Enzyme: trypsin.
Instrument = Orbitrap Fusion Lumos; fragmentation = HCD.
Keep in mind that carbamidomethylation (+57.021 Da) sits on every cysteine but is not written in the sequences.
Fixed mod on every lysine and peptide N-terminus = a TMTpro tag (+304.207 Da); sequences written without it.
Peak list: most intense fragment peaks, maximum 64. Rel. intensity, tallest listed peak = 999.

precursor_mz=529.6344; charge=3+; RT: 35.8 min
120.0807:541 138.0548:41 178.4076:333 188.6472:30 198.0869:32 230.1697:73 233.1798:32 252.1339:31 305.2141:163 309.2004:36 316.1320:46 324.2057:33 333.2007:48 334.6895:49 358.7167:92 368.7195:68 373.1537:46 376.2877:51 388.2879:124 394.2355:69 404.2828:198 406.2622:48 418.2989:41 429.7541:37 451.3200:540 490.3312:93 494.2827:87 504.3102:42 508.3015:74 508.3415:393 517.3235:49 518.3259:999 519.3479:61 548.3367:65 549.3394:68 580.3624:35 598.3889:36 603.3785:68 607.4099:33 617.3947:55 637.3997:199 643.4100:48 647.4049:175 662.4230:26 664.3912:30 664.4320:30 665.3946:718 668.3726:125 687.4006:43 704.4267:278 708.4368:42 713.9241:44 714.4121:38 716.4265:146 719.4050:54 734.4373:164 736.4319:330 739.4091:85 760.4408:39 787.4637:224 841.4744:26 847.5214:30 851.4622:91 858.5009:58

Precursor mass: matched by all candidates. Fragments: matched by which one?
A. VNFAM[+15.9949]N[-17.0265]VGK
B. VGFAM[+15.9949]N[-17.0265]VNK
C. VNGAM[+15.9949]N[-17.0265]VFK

Candidate A, VNFAM[+15.9949]N[-17.0265]VGK. Counting the matched b and y ions gives 9 for A, 3 for B and 4 for C.

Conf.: good, 90%
Matched peaks: 120.0807 (immonium F), 305.2141 (intact tag), 376.2877 (a1), 404.2828 (b1), 451.3200 (y1), 490.3312 (a2), 508.3015 (precursor-CH4SO(3+)), 508.3415 (y2), 518.3259 (b2), 607.4099 (y3), 637.3997 (a3), 665.3946 (b3), 687.4006 (y4-NH3), 704.4267 (y4), 708.4368 (a4), 719.4050 (b4-NH3), 736.4319 (b4), 787.4637 (y5-CH4SO), 851.4622 (y5), 858.5009 (y6-CH4SO)